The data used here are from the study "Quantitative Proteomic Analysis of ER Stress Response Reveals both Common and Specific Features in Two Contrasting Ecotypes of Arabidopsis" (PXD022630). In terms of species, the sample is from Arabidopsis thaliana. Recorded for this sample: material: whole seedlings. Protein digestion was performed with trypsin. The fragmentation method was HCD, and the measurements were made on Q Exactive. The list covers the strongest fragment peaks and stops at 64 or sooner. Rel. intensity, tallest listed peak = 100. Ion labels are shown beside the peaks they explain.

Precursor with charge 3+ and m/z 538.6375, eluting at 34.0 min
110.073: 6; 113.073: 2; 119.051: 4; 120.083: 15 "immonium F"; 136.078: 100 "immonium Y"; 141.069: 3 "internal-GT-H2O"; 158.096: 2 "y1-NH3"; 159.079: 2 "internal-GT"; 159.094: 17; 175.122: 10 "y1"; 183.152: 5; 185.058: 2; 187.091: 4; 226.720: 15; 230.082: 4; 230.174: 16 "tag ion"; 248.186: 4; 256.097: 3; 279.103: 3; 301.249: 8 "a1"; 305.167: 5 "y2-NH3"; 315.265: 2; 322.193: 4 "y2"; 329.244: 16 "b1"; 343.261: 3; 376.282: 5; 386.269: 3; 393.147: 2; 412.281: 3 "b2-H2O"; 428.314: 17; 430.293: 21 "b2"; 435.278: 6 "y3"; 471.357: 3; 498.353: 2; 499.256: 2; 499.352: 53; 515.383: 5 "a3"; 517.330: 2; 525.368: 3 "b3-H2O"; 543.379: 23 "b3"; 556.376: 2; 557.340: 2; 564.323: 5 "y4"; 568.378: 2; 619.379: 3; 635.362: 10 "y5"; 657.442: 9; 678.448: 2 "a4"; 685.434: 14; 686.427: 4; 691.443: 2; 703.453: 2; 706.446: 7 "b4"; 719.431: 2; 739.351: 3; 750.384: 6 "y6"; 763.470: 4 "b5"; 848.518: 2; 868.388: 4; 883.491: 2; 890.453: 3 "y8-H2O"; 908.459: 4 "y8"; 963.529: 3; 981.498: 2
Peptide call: (+229.16)-VTLYGTDAEIFR (0.99)
Modifications: a TMT 6/10/11-plex tag on the N-terminus | Molecular formula: C71[13C]4H117N16[15N]O22 | Error: +15.0 ppm | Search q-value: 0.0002 | Protein: DNA repair RAD52-like protein 1, mitochondrial (RAD52-1, Q9FVV7) | Protein positions: 121-132 | Taxon: Arabidopsis thaliana | Neutral mass: 1612.891 Da | Stretches of unproven order: none